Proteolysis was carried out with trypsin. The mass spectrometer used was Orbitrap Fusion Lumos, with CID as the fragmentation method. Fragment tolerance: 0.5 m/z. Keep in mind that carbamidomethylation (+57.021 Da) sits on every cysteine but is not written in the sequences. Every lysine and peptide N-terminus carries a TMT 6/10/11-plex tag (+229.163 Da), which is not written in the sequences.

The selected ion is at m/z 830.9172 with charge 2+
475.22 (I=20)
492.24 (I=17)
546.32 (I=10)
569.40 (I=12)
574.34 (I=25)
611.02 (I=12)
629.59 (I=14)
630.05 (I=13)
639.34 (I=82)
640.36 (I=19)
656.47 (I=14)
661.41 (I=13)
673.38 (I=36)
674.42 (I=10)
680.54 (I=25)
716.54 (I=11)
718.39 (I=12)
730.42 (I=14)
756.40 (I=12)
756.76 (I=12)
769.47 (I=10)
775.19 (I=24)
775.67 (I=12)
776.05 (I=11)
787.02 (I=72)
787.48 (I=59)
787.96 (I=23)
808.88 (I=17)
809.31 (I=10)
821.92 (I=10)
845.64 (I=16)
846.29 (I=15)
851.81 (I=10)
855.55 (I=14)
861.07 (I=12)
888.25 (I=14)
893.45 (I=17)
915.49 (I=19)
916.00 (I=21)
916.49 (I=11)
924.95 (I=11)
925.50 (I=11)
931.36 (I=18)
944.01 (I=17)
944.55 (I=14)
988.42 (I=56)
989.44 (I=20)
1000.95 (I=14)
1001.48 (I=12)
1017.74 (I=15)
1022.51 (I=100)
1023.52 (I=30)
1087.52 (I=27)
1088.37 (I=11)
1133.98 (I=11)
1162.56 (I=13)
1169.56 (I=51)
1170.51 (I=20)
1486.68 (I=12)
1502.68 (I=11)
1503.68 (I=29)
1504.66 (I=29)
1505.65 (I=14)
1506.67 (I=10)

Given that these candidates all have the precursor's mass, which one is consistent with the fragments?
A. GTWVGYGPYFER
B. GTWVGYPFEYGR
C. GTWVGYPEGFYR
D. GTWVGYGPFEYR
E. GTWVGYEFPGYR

E; GTWVGYEFPGYR. The b and y ions that match come to 8 for A, 8 for B, 8 for C, 8 for D and 12 for E.

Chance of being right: 99%
Peaks accounted for: 475.22 y4-NH3; 492.24 y4; 546.32 a3; 574.34 b3; 639.34 y5; 640.36 y5 13C; 673.38 b4; 674.42 b4 13C; 730.42 b5; 821.92 precursor-H2O++; 893.45 b6; 931.36 y7; 988.42 y8; 989.44 y8 13C; 1022.51 b7; 1023.52 b7 13C; 1087.52 y9; 1088.37 y9 13C; 1169.56 b8; 1170.51 b8 13C; 1486.68 b11